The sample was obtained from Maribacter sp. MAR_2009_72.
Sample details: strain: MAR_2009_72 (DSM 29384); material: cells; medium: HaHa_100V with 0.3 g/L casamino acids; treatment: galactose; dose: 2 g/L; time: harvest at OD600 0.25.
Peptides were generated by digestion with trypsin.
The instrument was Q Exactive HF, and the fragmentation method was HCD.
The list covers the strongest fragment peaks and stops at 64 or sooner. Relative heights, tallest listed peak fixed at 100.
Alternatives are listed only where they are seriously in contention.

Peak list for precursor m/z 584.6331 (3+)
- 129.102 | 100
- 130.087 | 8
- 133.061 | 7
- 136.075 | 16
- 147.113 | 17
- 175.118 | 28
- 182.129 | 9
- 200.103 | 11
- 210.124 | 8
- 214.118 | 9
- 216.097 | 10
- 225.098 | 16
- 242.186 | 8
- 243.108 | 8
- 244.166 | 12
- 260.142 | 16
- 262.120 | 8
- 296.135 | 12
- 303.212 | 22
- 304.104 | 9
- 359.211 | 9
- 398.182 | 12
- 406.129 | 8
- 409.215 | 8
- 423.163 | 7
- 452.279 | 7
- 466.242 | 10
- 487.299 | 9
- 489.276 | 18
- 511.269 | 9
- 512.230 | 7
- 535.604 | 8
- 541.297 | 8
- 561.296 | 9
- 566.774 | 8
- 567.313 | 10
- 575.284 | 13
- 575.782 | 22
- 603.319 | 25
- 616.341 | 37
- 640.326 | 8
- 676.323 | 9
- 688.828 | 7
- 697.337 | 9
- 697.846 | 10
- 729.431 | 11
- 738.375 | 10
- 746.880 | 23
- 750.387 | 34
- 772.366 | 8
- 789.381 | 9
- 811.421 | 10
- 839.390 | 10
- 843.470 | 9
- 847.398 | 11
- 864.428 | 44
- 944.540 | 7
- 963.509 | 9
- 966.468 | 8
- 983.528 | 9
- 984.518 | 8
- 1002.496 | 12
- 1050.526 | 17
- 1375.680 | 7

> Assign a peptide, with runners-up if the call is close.
MKVNTQSVNFNADRK
Confidence in the match: 0.99

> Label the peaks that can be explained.
129.102 = y1-H2O | 130.087 = y1-NH3 | 147.113 = y1 | 260.142 = b2 | 303.212 = y2 | 359.211 = b3 | 489.276 = y4 | 566.774 = b10-NH3++ | 575.284 = b10++ | 603.319 = y5 | 640.326 = y11++ | 688.828 = y12-NH3++ | 697.337 = y12++ | 738.375 = y13-NH3++ | 746.880 = y13++ | 750.387 = y6 | 772.366 = b7-NH3 | 789.381 = b7 | 847.398 = y7-NH3 | 864.428 = y7 | 963.509 = y8 | 1002.496 = b9 | 1050.526 = y9 | 1375.680 = y12-H2O

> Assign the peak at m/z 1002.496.
The ion b9 accounts for m/z 1002.496: the first 9 residues (MKVNTQSVN), charge 1+.